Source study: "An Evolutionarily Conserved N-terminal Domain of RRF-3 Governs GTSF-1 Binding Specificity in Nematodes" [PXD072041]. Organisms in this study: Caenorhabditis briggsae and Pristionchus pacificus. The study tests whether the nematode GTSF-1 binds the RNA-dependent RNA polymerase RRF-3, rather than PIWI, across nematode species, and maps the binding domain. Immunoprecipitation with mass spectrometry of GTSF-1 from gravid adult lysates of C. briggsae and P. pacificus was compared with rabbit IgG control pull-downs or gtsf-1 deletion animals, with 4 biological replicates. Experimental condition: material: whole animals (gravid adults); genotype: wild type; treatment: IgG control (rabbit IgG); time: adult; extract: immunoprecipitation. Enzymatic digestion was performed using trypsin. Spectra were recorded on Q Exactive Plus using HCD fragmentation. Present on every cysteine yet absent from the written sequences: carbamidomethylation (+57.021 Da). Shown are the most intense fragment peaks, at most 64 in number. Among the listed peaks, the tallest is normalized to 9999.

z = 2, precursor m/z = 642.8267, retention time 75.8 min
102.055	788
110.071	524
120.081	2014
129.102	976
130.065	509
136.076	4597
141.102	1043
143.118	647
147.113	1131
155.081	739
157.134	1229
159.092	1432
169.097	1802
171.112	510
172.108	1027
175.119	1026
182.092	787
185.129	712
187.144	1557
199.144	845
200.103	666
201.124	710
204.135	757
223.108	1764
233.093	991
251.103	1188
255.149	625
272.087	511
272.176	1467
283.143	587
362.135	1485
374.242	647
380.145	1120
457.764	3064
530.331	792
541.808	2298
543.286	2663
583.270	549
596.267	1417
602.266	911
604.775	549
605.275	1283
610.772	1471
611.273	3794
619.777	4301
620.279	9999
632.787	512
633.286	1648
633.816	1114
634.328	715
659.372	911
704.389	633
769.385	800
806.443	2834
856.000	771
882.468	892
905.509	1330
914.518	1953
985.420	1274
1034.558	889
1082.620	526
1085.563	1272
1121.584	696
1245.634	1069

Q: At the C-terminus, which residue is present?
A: Lysine, symbol K.

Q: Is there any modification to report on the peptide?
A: No modification to report.

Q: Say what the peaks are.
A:
- y1, 147.113
- y3, 374.242
- y5, 530.331
- y6, 659.372
- y7, 806.443
- y8, 905.509
- y9, 1034.558
- y10, 1121.584
- b2, 251.103
- b3, 380.145
- y1-H2O, 129.102
- b2-H2O, 233.093
- b3-H2O, 362.135
- a2, 223.108
- prec-H2O^2+, 633.816
- immonium E, 102.055
- immonium F, 120.081
- immonium Y, 136.076

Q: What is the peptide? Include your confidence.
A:
1) YSEVFEGVNLK (99%)

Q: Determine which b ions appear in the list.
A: b2 and b3.

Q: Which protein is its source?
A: non-specific serine/threonine protein kinase (WBGene00103395, A0A2A6BIK3, Pristionchus pacificus), residues 71 to 81.

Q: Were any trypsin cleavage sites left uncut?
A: No missed sites.